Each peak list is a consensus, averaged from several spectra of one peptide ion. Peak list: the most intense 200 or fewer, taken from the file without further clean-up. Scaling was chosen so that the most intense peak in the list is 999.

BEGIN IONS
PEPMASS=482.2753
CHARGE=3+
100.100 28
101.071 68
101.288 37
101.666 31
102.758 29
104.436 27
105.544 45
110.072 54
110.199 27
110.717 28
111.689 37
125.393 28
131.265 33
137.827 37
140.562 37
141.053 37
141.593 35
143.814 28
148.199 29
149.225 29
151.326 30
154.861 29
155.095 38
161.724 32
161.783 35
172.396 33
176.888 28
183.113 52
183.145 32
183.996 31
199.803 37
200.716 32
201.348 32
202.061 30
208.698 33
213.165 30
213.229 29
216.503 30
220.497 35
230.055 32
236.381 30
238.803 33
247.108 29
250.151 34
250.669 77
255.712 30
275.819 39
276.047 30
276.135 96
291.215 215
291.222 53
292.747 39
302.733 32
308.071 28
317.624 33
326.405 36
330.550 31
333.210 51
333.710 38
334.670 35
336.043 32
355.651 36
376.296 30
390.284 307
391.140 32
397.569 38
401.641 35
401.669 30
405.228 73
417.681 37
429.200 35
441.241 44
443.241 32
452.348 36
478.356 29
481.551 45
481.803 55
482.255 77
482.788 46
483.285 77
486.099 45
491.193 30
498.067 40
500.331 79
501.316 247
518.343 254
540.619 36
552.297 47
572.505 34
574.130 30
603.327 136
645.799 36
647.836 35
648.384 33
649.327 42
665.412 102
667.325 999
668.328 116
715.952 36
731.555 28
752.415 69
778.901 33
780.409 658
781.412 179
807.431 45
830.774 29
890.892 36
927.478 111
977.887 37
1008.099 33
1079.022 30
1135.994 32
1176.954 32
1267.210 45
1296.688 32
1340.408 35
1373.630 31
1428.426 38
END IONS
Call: [+144.1021]-M[+15.9949]LFDIFQVK[+144.1021] 99%
Molecular formula: C63[13C]6H109N13[15N]2O16S; Theoretical neutral mass: 1443.8039 Da; Share of listed intensity explained: 52%; Bond coverage: 7 of 8
Peaks accounted for:
Imm-Q 101.071
internal FQ 276.135
y1 291.215
y4²⁺ 333.210
y4²⁺ isotope 333.710
y2 390.284
b2 405.228
y3-H2O 500.331
y3-NH3 501.316
y3 518.343
b3 552.297
b4-CH4SO 603.327
y4-NH3 648.384
y4 665.412
b4 667.325
b4 isotope 668.328
a5 752.415
b5 780.409
b5 isotope 781.412
b6 927.478

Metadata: The sample was taken from Plasmodium falciparum. MS/MS fragmentation: HCD.